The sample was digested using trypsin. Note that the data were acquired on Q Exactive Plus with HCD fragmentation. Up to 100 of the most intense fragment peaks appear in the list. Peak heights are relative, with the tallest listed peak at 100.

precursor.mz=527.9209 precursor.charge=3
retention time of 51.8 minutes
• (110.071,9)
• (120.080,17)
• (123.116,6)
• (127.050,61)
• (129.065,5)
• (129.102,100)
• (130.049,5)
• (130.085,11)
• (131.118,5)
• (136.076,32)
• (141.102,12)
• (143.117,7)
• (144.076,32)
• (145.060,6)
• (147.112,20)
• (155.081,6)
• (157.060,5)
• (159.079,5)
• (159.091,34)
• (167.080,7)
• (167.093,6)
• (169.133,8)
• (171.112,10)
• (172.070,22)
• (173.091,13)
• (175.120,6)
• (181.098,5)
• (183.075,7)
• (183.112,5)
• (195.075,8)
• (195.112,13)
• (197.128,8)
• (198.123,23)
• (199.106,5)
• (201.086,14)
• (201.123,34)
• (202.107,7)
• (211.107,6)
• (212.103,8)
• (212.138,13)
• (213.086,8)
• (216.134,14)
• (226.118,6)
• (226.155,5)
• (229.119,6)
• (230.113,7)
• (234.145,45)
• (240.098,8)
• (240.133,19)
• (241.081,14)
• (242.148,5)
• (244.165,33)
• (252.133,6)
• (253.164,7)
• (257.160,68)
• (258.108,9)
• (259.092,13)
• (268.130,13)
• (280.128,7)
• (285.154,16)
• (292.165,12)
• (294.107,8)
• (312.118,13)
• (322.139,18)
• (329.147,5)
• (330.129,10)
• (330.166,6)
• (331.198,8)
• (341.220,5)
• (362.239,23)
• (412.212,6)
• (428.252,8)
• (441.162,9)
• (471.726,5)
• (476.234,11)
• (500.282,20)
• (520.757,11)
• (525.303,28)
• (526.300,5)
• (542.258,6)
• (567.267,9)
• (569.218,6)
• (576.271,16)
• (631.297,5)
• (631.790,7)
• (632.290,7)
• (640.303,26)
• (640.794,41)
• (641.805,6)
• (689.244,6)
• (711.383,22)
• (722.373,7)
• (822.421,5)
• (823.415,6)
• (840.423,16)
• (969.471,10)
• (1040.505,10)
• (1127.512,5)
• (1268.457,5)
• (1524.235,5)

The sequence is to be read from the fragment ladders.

Precursor m/z 527.9209 at 3+ works out to 1580.741 Da neutral mass.

y series read C-terminus first; origin at water plus a proton (19.018):
y1 147.112: +128.094 = K
y2 234.145: +87.033 = S
y3 362.239: +128.094 = K
y4 525.303: +163.064 = Y
y5 711.383: +186.080 = W
y6 840.423: +129.040 = E
y7 969.471: +129.048 = E
y8 1040.505: +71.034 = A
End of the y ladder to MH+: 541.24 = an unassigned stretch

Reading from the N-terminal end, the b series starts at a proton (1.007):
b1 172.070: +171.063 = N with the terminal +57.02
b2 285.154: +113.084 = L/I
b4 542.258: +257.104 = a mass that would fit A + W, or E + Q

What the steps support is [Carbamidomethyl]-NL(257.104 Da)AEEWYKSK; they leave the rest open. L = Leu or Ile.

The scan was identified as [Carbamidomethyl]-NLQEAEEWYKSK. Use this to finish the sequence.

257.104 Da is QE, whose residues add up to 257.101.
Whole peptide: calculated 1580.747 Da, measured 1580.741.

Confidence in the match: fairly confident
Annotation: 129.102 y1-H2O; 130.085 y1-NH3; 136.076 immonium Y; 144.076 a1; 147.112 y1; 159.091 immonium W; 172.070 b1; 216.134 y2-H2O; 234.145 y2; 257.160 a2; 268.130 b2-NH3; 285.154 b2; 312.118 internal-EAE-H2O; 329.147 internal-QEA; 330.129 internal-EAE; 362.239 y3; 476.234 y7-H2O 2+; 520.757 y8 2+; 525.303 y4; 542.258 b4; 576.271 y9-H2O 2+; 640.303 y10-H2O 2+; 640.794 y10-NH3 2+; 711.383 y5; 822.421 y6-H2O; 840.423 y6; 969.471 y7; 1040.505 y8